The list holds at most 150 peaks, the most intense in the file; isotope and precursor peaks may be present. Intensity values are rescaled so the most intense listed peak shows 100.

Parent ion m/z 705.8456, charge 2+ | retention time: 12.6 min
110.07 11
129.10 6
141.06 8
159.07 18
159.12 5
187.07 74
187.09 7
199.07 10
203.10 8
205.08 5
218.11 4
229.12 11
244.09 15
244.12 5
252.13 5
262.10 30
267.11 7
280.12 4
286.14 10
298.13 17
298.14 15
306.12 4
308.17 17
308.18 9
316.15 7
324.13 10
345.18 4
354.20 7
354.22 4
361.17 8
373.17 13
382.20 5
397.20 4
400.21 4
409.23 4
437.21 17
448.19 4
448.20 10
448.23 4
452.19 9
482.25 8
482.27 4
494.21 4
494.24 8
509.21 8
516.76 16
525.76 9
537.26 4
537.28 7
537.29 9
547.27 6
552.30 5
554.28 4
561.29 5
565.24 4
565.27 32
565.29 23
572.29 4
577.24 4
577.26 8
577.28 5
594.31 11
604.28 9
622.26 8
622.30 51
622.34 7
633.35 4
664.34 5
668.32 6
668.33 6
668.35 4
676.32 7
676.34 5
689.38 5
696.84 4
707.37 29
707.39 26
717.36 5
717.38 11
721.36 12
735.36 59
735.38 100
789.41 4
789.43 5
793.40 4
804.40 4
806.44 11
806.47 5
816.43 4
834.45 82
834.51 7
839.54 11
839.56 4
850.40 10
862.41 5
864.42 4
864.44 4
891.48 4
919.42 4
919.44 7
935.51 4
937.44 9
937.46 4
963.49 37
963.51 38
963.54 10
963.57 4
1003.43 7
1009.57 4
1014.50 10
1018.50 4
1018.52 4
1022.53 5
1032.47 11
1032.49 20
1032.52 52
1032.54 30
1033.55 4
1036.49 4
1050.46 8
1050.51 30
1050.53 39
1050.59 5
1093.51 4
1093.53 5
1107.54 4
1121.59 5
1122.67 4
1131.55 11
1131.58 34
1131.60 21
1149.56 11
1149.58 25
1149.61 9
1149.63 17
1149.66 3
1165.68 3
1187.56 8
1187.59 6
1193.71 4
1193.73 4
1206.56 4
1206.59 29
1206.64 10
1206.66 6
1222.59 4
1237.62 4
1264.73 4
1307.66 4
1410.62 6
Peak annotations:
- 205.08: y2 +EG
- 262.10: y3 +G
- 361.17: y4 +V
- 448.20: y5 +S
- 577.26: y6 +E
- 676.32: y7 +V
- 789.41: y8 +I
- 308.17: b3 +LGH
- 437.21: b4 +E
- 494.24: b5 +G
- 565.27: b6 +A
- 622.30: b7 +G
- 735.38: b8 +I
- 834.45: b9 +V
- 963.49: b10 +E
- 482.25: b10^2
- 1050.53: b11 +S
- 525.76: b11^2
- 1149.58: b12 +V
- 1206.59: b13 +G
- 668.33: b14^2 +E
- 187.07: y2-H2O
- 244.09: y3-H2O
- 1222.59: y13-H2O
- 547.27: b6-H2O
- 604.28: b7-H2O
- 717.38: b8-H2O
- 816.43: b9-H2O
- 1032.52: b11-H2O
- 516.76: b11-H2O^2
- 1131.58: b12-H2O
- 537.28: a6
- 1022.53: a11
- 696.84: precursor-H2O^2
- 229.12: internal VE
- 286.14: internal VGE
- 306.12: internal GHE-H2O
- 316.15: internal VES
- 324.13: internal GHE
- 110.07: immonium H
What it could be:
- LGHEGAGIVESVGEG [99%]
Modifications: none
Chemical formula: C59H95N17O23
Calculated mass: 1409.6787 Da
Precursor error: -1.4 ppm
Bond coverage: 12 of 14
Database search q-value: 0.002
Protein's organism: Homo sapiens
Observed mass: 1409.677 Da
Stretches of unproven order: L1-H3

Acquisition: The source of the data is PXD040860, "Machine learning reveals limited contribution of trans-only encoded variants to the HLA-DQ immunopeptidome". The sample under study is from Homo sapiens. Sample conditions: run type: fraction series; strain: IHW09090; material: HLA-homozygous B lymphoblastoid cells; medium: RPMI with 15% fetal bovine serum and sodium pyruvate; extract: HLA-DQ-bound peptides (SPVL3 antibody affinity eluate); fraction: RP-HPLC fraction 19. Take into account that no protease digestion was applied to these peptides. The peptides were measured on TripleTOF 5600.